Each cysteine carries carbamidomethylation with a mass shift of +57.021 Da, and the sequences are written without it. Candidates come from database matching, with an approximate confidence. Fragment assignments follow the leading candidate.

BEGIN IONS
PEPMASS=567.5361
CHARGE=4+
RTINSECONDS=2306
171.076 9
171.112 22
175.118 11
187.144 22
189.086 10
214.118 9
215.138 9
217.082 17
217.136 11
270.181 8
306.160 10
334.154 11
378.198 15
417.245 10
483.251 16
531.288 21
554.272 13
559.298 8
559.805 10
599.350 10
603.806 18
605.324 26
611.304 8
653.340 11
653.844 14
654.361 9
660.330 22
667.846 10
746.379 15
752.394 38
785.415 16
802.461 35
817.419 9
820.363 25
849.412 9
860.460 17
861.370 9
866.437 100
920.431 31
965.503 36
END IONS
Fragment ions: [(175.118, "y1+"), (417.245, "y3+"), (531.288, "y4+"), (660.330, "y5+"), (820.363, "y6+"), (217.082, "b2+"), (611.304, "b12++"), (667.846, "b13++"), (189.086, "a2+"), (270.181, "internal VGL")]
Peptide call: TDYGVVGVHHVGLLCENLER
Probability: 0.90
Molecular formula: C98H155N29O31S
Calculated monoisotopic mass: 2266.1165 Da
Mass error: -0.5 ppm
Share of listed intensity explained: 20%
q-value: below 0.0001
Precursor neutral mass: 2266.115 Da

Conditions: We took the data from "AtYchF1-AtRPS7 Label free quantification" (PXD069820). The sample analysed here came from Arabidopsis thaliana. The sample: material: whole seedlings; time: 11 days old. Enzyme used for proteolysis: trypsin. Spectra were acquired by HCD fragmentation; the instrument was Orbitrap Fusion Lumos.